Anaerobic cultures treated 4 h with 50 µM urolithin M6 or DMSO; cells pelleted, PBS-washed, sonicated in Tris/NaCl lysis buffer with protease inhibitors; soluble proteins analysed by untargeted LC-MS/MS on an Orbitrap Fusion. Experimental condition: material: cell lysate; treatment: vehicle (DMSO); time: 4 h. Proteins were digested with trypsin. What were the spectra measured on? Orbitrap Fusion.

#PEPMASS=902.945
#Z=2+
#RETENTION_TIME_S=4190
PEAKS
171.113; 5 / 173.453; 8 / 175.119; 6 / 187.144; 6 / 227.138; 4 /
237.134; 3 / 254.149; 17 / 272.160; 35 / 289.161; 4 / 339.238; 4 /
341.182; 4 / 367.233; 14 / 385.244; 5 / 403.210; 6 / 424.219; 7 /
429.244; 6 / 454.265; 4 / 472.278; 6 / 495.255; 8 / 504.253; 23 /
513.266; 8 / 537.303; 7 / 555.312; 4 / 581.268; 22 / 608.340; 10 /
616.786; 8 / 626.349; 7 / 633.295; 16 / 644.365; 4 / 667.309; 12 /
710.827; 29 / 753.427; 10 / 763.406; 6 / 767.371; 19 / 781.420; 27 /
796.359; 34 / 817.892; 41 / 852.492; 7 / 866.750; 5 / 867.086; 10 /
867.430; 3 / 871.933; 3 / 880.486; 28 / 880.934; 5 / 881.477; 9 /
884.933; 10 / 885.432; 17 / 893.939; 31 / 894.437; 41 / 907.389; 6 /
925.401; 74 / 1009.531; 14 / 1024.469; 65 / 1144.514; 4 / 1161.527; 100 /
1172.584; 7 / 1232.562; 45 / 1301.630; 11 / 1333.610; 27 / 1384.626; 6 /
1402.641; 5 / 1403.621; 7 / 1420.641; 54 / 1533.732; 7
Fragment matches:
b2: 171.113
y1: 175.119
int HV: 237.134
b3-H2O: 254.149
b3: 272.160
y2: 289.161
b4-H2O: 367.233
b4: 385.244
y3: 403.210
b5-H2O: 454.265
b5: 472.278
y4: 504.253
b6-H2O: 555.312
y9++: 581.268
y10++: 616.786
b7-H2O: 626.349
y5: 633.295
b7: 644.365
y11++: 667.309
y12++: 710.827
a8: 753.427
b8-H2O: 763.406
y13++: 767.371
b8: 781.420
y6: 796.359
y14++: 817.892
a9: 852.492
b9: 880.486
precursor-H2O++: 893.939
precursor-NH3++: 894.437
y7-H2O: 907.389
y7: 925.401
b10: 1009.531
y8: 1024.469
y9: 1161.527
b11: 1172.584
y10: 1232.562
b12: 1301.630
y11: 1333.610
y12-H2O: 1402.641
y12-NH3: 1403.621
y12: 1420.641
y13: 1533.732
Interpretation: GITISTAHVEYETNNR - 0.99
PTMs: none; Molecular formula: C76H121N23O28; Theoretical neutral mass: 1803.8751 Da; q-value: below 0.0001; Species: Enterocloster hominis; Measured neutral mass: 1803.875 Da; Order not fixed by the main ion series: G1-I2